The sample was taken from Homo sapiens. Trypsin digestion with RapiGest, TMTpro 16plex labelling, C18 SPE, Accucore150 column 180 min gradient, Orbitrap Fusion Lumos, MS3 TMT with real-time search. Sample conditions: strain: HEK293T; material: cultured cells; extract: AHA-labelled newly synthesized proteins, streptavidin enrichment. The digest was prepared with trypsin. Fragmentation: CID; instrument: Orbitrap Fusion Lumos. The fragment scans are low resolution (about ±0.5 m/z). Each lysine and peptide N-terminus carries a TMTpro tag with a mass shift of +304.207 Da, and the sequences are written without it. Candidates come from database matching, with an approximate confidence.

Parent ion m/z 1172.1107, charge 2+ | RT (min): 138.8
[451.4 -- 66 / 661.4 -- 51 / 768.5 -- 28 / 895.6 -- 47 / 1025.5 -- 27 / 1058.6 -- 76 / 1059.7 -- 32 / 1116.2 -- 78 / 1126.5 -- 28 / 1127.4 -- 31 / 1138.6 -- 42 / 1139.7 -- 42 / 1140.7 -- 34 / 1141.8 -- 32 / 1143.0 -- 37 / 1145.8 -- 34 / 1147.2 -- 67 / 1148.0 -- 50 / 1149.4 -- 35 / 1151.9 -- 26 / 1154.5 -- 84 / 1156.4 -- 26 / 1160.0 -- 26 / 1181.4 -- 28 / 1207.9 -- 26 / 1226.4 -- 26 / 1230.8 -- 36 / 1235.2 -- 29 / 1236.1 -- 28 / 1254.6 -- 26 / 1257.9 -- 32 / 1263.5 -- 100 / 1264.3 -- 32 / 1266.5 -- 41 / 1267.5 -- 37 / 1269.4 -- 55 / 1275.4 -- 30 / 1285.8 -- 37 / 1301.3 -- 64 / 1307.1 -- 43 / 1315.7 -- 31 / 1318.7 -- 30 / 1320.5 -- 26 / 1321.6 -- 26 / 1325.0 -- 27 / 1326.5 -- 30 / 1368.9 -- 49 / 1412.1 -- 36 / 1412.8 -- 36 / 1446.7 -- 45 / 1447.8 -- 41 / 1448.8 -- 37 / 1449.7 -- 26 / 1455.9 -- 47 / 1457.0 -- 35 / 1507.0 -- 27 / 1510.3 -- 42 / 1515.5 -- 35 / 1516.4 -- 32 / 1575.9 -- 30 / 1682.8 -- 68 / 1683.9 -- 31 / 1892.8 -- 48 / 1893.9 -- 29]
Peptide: LQDAYYIFQEMADK
P(correct): 0.98
Modified residues: only the fixed ones; Chemical formula: C95[13C]14H165N19[15N]4O31S; Calculated monoisotopic mass: 2342.2114 Da; Intensity explained: 30%; Bond coverage: 7 of 13; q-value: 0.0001; Protein match: Coatomer subunit epsilon (COPE, O14579); Location: 198-211; Observed mass: 2342.207 Da
Peaks accounted for:
451.4: y1+
661.4: b3+
768.5: y4+
895.6: b5+
1025.5: y6+
1058.6: b6+
1059.7: b6+ iso1
1285.8: y8+
1318.7: b8+
1446.7: b9+
1447.8: b9+ iso1
1448.8: y9+
1449.7: y9+ iso1
1575.9: b10+
1682.8: y11+
1683.9: y11+ iso1
1892.8: b13+
1893.9: b13+ iso1